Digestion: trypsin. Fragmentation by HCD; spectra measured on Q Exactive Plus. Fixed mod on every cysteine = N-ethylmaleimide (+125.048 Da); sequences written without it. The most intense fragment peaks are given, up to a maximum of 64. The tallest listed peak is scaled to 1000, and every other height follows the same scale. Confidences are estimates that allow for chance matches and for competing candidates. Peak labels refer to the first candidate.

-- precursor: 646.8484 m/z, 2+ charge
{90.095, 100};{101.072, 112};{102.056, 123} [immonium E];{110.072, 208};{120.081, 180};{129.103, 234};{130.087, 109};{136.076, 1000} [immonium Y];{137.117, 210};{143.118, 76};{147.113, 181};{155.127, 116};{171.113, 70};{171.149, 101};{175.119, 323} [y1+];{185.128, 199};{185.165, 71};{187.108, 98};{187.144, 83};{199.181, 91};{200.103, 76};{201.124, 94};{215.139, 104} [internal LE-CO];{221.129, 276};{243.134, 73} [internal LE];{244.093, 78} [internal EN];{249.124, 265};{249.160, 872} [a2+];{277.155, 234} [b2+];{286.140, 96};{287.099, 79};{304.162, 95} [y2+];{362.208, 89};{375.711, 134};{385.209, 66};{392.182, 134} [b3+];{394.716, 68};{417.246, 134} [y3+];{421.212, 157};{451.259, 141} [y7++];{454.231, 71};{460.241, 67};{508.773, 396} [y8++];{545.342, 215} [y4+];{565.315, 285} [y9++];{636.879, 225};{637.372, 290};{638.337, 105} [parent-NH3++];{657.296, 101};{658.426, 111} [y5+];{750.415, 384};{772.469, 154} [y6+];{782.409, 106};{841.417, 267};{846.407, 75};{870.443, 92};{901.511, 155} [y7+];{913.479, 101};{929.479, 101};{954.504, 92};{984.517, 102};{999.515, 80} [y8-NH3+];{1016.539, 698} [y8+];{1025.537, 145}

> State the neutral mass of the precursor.
1291.682 Da, from (m/z − 1.00728) × 2.

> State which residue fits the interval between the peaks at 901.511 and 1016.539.
Observed 115.028, residue mass 115.027, matched to aspartate (D).

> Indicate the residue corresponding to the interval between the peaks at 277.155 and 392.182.
The difference is 115.027, which corresponds to aspartate (D), residue mass 115.027.

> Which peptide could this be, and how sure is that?
YLDENIKLER
Posterior probability: 99%